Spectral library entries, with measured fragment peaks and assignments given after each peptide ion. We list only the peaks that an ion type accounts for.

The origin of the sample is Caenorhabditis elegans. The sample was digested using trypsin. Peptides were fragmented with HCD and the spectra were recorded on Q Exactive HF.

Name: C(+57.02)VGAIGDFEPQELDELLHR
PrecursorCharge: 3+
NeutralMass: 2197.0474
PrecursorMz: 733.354
peak_list:
  175.1193: 17  # y1
  226.1191: 17  # PQ internal
  232.1115: 100  # a2
  260.1058: 5  # b2
  277.1187: 14  # FE internal
  286.1401: 4  # IGD internal
  312.1786: 13  # y2
  317.1294: 27  # b3
  320.1234: 6  # GDF internal
  355.1617: 5  # EPQ internal
  360.1703: 4  # a4
  388.1672: 23  # b4
  425.2606: 13  # y3
  538.3489: 5  # y4
  625.3301: 24  # y10++
  667.3894: 15  # y5
  782.4202: 13  # y6
  895.4966: 13  # y7
  1024.5394: 15  # y8
  1249.6531: 69  # y10
  1378.6985: 6  # y11
P(correct): 0.99

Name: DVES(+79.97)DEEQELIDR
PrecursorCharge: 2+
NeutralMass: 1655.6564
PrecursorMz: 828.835
peak_list:
  175.1190: 26  # y1
  187.1079: 100  # a2
  215.1025: 42  # b2
  290.1460: 71  # y2
  403.2292: 60  # y3
  516.3152: 20  # y4
  645.3582: 47  # y5
  1215.5505: 21  # y10-H3PO4
P(correct): 0.99